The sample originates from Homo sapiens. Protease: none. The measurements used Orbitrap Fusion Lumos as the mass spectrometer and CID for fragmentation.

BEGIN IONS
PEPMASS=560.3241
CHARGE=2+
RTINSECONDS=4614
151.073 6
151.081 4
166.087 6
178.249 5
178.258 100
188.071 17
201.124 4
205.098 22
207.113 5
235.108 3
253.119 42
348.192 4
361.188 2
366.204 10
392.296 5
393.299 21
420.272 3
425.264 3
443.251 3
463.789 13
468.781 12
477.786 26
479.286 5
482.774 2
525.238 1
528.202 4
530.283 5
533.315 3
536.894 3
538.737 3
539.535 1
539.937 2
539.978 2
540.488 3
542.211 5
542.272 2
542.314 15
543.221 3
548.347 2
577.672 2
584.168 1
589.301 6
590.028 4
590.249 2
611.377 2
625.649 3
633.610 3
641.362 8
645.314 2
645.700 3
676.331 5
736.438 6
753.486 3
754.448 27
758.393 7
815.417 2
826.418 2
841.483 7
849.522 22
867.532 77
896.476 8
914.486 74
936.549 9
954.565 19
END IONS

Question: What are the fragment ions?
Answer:
166.087 → y1 +F
253.119 → y2 +S
366.204 → y3 +L
479.286 → y4 +L
641.362 → b5
754.448 → b6 +L
867.532 → b7 +L
954.565 → b8 +S
477.786 → b8(2+)
235.108 → y2-H2O
348.192 → y3-H2O
736.438 → b6-H2O
849.522 → b7-H2O
425.264 → b7-H2O(2+)
936.549 → b8-H2O
468.781 → b8-H2O(2+)

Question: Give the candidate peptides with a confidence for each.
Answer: EIREILLSF
Estimated confidence: very high, 99%
Next best: none in contention
Probably co-isolated: TVIESDLGVW (2+, m/z 559.79): b2 201.124, y1 205.098, y3 361.188, b4 443.251, b5 530.283, y5 589.301, b6 645.314, y6 676.331, b7 758.393, b8 815.417, b9 914.486